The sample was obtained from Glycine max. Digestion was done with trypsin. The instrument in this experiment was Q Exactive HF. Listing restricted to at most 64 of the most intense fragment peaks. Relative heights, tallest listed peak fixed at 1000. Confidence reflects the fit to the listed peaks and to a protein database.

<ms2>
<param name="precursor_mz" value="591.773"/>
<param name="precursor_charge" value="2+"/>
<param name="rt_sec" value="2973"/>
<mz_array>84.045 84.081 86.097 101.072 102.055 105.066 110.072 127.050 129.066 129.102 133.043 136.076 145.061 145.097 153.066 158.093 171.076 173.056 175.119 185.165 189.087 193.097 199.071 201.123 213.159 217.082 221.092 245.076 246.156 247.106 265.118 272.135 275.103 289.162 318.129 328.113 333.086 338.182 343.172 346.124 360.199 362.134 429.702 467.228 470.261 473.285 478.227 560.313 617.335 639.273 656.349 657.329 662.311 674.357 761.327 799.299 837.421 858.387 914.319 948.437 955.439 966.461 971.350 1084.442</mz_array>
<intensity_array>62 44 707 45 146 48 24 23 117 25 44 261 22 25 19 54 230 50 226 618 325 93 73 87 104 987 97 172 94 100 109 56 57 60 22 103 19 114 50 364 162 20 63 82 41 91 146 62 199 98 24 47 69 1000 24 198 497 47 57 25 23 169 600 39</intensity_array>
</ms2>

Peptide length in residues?
A total of 11 residues.

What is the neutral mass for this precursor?
Taking the proton mass 1.00728 off the m/z and then multiplying by 2 gives 1181.531 Da.

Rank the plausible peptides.
* TDEYGGSLANR - 0.99

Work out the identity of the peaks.
175.12 y1 | 289.16 y2 | 360.20 y3 | 473.29 y4 | 560.31 y5 | 617.34 y6 | 674.36 y7 | 837.42 y8 | 966.46 y9 | 217.08 b2 | 346.12 b3 | 158.09 y1-NH3 | 272.14 y2-NH3 | 343.17 y3-NH3 | 656.35 y7-H2O | 657.33 y7-NH3 | 199.07 b2-H2O | 328.11 b3-H2O | 189.09 a2 | 318.13 a3 | 127.05 internal-GS-H2O | 145.06 internal-GS | 193.10 internal-YG-CO | 201.12 internal-SL | 221.09 internal-YG | 245.08 internal-DE | 84.05 immonium E-H2O | 86.10 immonium L/I | 102.06 immonium E | 136.08 immonium Y
Probable second peptide in the scan: VIGDC(+57.02)GDEYR [z=2] - 213.16 b2 | 338.18 y2 | 467.23 y3 | 639.27 y5 | 799.30 y6 | 971.35 y8 | 1084.44 y9